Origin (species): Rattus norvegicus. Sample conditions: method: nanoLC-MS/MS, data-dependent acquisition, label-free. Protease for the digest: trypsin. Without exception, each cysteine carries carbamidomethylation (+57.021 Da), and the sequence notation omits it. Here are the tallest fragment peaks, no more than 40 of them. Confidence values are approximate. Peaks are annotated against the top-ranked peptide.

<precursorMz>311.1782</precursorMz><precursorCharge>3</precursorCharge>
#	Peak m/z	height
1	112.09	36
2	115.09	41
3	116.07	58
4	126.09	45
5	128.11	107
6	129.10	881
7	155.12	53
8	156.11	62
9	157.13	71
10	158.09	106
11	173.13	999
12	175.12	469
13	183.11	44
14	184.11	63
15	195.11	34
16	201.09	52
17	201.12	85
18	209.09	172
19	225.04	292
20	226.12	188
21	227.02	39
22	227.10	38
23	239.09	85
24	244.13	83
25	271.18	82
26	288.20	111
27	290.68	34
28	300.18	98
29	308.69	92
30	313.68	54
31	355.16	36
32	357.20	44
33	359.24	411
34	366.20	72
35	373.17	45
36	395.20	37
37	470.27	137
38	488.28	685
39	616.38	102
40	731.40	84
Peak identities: 175.12 (y1), 288.20 (y2), 359.24 (y3), 488.28 (y4), 616.38 (y5), 308.69 (y5++), 731.40 (y6), 366.20 (y6++), 201.12 (b2), 158.09 (y1-NH3), 271.18 (y2-NH3), 470.27 (y4-H2O), 300.18 (y5-NH3++), 357.20 (y6-H2O++), 183.11 (b2-H2O), 173.13 (a2), 201.09 (int. EA), 244.13 (int. DK), 355.16 (int. DKE-H2O), 373.17 (int. DKE), 112.09 (Imm-R-NH3)
Peptide: SLDKEAIR
Confidence in the match: firm, 99%
Runners-up: none
Modified residues: none | Formula: C39H70N12O14 | Precursor error: -0.7 ppm | Intensity explained: 62% | Bonds covered: 6 of 7 | Protein: Murinoglobulin-1 (Mug1, Q03626) | Protein positions: 1182-1189 | Organism: Rattus norvegicus | Order taken from the database: S1-L2